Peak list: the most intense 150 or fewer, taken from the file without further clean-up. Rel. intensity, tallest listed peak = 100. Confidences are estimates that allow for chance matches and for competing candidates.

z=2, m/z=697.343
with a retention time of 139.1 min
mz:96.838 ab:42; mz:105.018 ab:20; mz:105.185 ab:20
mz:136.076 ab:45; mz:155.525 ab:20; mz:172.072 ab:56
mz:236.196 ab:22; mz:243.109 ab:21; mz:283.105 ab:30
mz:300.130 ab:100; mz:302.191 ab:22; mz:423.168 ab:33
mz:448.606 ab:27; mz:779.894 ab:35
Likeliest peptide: no reliable match
Precursor neutral mass: 1392.671 Da

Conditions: Material from Salmonella enterica subsp. enterica serovar Typhimurium str. 14028S was analysed. The sample: strain: 14028s (NCTC 12023); genotype: wild type; material: whole cell lysate; treatment: growth temperature 20 °C; medium: LB medium. Digestion: trypsin. Recorded on Q Exactive.